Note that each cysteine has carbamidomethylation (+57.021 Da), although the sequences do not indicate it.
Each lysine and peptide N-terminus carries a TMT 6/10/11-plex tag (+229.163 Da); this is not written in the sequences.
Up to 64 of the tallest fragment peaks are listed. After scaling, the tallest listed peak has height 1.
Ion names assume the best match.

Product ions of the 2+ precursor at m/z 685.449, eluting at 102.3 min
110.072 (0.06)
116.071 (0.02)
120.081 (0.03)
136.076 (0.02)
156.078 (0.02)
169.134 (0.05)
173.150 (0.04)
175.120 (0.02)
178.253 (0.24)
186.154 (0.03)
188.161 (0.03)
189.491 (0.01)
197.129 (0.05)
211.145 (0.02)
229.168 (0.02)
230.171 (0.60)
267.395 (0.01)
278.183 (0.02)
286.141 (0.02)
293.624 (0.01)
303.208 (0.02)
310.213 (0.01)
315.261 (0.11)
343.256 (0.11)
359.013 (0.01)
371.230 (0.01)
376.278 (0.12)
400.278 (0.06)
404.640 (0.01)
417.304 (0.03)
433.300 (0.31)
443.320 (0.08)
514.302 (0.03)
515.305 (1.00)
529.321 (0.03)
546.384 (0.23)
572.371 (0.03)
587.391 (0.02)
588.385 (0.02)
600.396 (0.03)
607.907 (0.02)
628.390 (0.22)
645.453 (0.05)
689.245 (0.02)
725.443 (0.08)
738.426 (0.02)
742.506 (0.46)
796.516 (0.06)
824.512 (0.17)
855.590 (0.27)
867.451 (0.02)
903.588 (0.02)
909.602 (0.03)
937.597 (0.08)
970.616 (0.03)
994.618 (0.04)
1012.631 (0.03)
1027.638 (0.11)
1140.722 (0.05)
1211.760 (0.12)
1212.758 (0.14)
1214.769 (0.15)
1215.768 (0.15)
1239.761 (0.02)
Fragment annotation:
m/z 376.28: y(1)+
m/z 433.30: y(2)+
m/z 546.38: y(3)+
m/z 645.45: y(4)+
m/z 742.51: y(5)+
m/z 855.59: y(6)+
m/z 970.62: y(7)+
m/z 1027.64: y(8)+
m/z 343.26: b(1)+
m/z 400.28: b(2)+
m/z 515.31: b(3)+
m/z 628.39: b(4)+
m/z 725.44: b(5)+
m/z 824.51: b(6)+
m/z 937.60: b(7)+
m/z 994.62: b(8)+
m/z 315.26: a(1)+
m/z 600.40: a(4)+
m/z 796.52: a(6)+
m/z 909.60: a(7)+
m/z 169.13: internal PV-CO
m/z 197.13: internal PV
m/z 211.15: internal LP
m/z 286.14: internal GDL
m/z 310.21: internal LPV
m/z 230.17: whole tag
Peptide call: LGDLPVIGK, very strong, 99%
Formula: C58[13C]8H114N12[15N]2O16 | Calculated monoisotopic mass: 1368.8746 Da | Cleavages seen: 8 of 8 | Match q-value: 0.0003 | Observed mass: 1368.883 Da | Termini: one end was not made by the enzyme | Order not shown by the fragments: none

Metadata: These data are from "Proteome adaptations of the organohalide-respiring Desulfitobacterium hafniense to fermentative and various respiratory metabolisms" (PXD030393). The biological material was derived from Desulfitobacterium hafniense DCB-2. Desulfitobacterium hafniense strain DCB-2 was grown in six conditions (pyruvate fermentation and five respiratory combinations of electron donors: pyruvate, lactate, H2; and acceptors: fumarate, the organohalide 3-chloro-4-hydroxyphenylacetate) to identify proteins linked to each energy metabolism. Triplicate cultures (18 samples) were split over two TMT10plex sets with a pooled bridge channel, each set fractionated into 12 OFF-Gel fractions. Experimental condition: strain: DCB-2; material: cells; extract: OFF-Gel peptide fraction; fraction: 05. Protease used: trypsin. Note that the data were acquired on Orbitrap Fusion Lumos with HCD fragmentation.